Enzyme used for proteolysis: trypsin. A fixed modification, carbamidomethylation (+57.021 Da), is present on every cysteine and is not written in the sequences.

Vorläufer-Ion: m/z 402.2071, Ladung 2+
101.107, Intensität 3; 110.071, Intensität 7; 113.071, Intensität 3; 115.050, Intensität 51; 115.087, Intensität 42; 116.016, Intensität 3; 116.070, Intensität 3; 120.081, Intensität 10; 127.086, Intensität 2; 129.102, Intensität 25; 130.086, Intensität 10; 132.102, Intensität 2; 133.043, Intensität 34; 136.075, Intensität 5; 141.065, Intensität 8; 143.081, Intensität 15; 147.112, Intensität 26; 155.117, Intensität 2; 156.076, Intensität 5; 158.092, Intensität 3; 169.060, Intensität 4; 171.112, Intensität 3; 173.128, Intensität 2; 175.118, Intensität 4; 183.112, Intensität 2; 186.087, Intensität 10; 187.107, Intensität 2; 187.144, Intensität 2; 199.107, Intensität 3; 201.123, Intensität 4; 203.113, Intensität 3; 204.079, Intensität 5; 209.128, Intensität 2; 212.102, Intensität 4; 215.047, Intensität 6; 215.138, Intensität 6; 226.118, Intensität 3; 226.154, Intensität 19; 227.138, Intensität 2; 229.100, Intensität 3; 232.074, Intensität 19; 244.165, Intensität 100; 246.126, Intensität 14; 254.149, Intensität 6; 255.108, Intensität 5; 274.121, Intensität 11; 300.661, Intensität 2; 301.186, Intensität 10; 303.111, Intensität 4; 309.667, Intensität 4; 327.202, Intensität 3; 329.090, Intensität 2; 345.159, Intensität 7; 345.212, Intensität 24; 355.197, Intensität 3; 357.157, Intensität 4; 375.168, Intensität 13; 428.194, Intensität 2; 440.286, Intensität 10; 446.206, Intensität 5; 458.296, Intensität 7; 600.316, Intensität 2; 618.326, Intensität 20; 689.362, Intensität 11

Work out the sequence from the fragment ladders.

The precursor sits at m/z 402.2071 with charge 2+, so the neutral mass is 802.400 Da.

For the y series, read from the C-terminus and start from water plus a proton (19.018):
y1 147.112: +128.094 = K
y2 244.165: +97.053 = P
y3 345.212: +101.047 = T
y4 458.296: +113.084 = L/I
y5 618.326: +160.030 = C(+57.02)
y6 689.362: +71.036 = A
Delta (MH+ - last y): 114.04 = possibly N, or G + G

b ladder, read from the N-terminal end, beginning with a proton (1.007):
b 115.050: +114.043 = possibly N, or G + G
b 186.087: +71.037 = A

That gives [114.043]ACLTPK; these steps do not settle the rest. L stands for leucine or isoleucine, which have the same mass.

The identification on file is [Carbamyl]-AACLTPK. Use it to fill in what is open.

The gap of 114.043 is [Carbamyl]-A, calculated 114.043.
Whole peptide: calculated 802.401 Da, measured 802.400.

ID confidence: probable, 85%
Annotated peaks:
101.107 → Imm-K
115.050 → b1
129.102 → y1-H2O
130.086 → y1-NH3
133.043 → Imm-C(cam)
147.112 → y1
158.092 → a2
171.112 → int. TP-CO
186.087 → b2
187.144 → int. LT-CO
199.107 → int. TP
204.079 → int. AC-CO
215.138 → int. LT
226.154 → y2-H2O
227.138 → y2-NH3
232.074 → int. AC
244.165 → y2
246.126 → int. CL-CO
274.121 → int. CL
300.661 → y5-H2O(2+)
309.667 → y5(2+)
327.202 → y3-H2O
345.159 → int. ACL
345.212 → y3
357.157 → int. CLT-H2O
375.168 → int. CLT
440.286 → y4-H2O
446.206 → int. ACLT
458.296 → y4
600.316 → y5-H2O
618.326 → y5
689.362 → y6